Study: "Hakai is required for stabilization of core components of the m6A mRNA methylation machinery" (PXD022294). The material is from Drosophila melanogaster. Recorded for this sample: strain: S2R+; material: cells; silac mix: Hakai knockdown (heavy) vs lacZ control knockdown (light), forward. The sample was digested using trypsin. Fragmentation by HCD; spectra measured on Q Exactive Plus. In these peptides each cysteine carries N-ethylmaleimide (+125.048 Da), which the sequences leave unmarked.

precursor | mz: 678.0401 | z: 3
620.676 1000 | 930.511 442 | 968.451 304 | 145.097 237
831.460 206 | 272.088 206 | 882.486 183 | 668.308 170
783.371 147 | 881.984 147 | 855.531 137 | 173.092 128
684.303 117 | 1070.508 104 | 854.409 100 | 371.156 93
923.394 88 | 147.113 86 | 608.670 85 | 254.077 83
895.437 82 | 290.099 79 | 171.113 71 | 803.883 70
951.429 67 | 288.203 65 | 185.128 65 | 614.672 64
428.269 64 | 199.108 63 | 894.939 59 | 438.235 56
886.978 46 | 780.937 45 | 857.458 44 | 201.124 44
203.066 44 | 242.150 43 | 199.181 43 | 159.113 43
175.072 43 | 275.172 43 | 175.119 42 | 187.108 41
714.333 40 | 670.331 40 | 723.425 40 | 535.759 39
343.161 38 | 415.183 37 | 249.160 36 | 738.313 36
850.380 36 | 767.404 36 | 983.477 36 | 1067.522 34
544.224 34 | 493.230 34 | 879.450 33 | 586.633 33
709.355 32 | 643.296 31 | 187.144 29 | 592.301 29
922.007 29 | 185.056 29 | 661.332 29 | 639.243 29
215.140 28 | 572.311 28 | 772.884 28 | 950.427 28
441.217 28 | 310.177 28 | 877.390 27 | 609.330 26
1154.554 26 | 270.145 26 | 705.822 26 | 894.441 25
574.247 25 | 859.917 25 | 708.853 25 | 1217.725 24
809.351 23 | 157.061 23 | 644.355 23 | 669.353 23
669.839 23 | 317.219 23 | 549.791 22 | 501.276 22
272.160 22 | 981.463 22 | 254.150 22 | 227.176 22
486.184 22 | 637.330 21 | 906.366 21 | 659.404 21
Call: TAPTTDEVAYKPIKAEAVK - 99%
PTMs: none; Calculated monoisotopic mass: 2031.0888 Da; Mass error: +4.7 ppm; Backbone bonds with an ion: 10 of 18; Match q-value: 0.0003; Neutral mass: 2031.098 Da
Peak labels: 145.097 -> a2; 147.113 -> y1; 159.113 -> y3^2; 173.092 -> b2; 242.150 -> a3; 270.145 -> b3; 317.219 -> y3; 415.183 -> PTTD internal; 428.269 -> y8^2; 544.224 -> PTTDE internal; 620.676 -> y17^3; 643.296 -> PTTDEV internal; 644.355 -> y18^3; 723.425 -> y13^2; 780.937 -> y14^2; 831.460 -> y15^2; 855.531 -> y8; 881.984 -> y16^2; 882.486 -> y16^2 13C; 930.511 -> y17^2; 1217.725 -> y11